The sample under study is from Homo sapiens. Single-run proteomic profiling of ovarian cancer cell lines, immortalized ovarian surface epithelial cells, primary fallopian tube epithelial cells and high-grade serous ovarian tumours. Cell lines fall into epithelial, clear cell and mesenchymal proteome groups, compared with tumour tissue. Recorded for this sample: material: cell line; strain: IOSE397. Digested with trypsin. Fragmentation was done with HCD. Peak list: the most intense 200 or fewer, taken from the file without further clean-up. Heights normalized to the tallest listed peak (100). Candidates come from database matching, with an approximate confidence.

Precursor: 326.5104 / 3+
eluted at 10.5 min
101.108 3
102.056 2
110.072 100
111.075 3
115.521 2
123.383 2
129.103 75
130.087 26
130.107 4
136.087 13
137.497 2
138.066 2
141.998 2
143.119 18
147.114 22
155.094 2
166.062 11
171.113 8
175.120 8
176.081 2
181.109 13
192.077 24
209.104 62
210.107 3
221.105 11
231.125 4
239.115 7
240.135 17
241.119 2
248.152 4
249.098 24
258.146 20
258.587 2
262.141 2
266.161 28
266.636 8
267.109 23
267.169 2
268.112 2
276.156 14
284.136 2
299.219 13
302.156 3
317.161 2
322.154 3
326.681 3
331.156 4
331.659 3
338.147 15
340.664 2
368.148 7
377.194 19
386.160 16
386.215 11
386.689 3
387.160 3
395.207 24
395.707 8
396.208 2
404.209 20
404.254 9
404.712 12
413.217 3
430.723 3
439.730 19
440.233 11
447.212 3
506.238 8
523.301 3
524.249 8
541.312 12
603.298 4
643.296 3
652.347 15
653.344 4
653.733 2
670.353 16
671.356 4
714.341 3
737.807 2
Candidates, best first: {"VAHEHKEK": "firm"}
Chemical formula: C42H68N14O13 | Error: +0.3 ppm | From protein: Nuclear pore complex protein Nup107 (NUP107, P57740) | Protein positions: 786-793 | Organism: Homo sapiens | Measured neutral mass: 976.509 Da | Stretches of unproven order: none
Identified fragments: {"110.07": "H immonium", "129.10": "y1-H2O", "209.10": "internal AH", "266.16": "internal HK", "130.09": "y1-NH3", "395.21": "y6-H2O^2", "249.10": "internal HE-H2O", "267.11": "internal HE", "147.11": "y1", "258.15": "y2-H2O", "404.21": "y6^2", "439.73": "y7^2", "143.12": "a2", "670.35": "y5", "338.15": "internal AHE", "652.35": "y5-H2O", "276.16": "y2", "181.11": "internal AH-CO", "541.31": "y4", "404.71": "y6^2 isotope", "440.23": "y7^2 isotope", "404.25": "y3", "524.25": "internal EHKE", "171.11": "b2", "395.71": "y6-H2O^2 isotope", "239.12": "internal HE-CO", "130.11": "y1-H2O isotope", "671.36": "y5 isotope", "523.30": "y4-H2O", "430.72": "y7-H2O^2", "210.11": "internal AH isotope", "111.08": "H immonium isotope", "101.11": "K immonium", "396.21": "y6-H2O^2 2nd isotope", "268.11": "internal HE isotope", "102.06": "E immonium"}